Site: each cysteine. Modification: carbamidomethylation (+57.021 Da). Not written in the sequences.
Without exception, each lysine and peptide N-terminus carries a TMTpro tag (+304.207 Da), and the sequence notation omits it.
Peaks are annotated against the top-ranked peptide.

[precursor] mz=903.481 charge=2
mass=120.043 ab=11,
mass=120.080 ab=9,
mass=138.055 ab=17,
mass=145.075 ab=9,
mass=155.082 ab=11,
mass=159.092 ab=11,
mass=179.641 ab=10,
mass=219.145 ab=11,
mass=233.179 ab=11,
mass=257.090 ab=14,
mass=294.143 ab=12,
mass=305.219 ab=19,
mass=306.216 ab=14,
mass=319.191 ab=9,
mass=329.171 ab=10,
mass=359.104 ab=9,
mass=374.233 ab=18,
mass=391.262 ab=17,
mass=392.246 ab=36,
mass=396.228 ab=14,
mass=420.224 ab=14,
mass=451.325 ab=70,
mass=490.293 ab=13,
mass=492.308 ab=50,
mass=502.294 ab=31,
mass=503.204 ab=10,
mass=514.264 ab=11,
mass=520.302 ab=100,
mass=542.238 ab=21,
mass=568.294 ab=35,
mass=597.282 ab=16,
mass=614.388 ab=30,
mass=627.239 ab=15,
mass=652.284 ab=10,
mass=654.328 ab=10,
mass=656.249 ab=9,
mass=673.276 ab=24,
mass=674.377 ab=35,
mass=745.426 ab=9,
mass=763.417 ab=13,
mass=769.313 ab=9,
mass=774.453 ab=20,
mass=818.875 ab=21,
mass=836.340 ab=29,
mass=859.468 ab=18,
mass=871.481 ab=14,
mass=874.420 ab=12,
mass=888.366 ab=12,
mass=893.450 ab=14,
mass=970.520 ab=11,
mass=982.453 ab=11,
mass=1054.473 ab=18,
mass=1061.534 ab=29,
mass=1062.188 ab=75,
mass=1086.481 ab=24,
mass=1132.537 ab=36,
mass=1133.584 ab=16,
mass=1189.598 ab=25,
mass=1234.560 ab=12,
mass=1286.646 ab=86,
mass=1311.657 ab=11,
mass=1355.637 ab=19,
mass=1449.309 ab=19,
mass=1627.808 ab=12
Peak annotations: 451.325 y1 +K; 614.388 y2 +Y; 745.426 y3 +M; 859.468 y4 +N; 1189.598 y7 +GLC; 1286.646 y8 +P; 392.246 b1 +S; 520.302 b2 +Q; 674.377 b4 +PG; 1061.534 b7 +LCN; 1355.637 b9 +MY; 502.294 b2-18; 492.308 a2; 542.238 int(PGLCN); 673.276 int(PGLCNM)
Sequences that fit:
1) SQPGLCNMYK	high
Modified residues: only the fixed ones | Chemical formula: C66[13C]14H130N16[15N]4O22S2 | Monoisotopic mass: 1804.9461 Da | Explained intensity: 43% | Organism: Homo sapiens | Observed mass: 1804.947 Da

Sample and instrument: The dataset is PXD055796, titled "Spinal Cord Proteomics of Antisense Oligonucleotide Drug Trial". The sample material stems from Homo sapiens. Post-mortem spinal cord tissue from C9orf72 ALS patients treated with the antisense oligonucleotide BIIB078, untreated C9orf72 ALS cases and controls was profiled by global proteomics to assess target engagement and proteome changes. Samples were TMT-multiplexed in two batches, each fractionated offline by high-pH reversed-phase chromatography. Protease for the digest: trypsin. Mass spectrometer Orbitrap Astral, fragmentation HCD.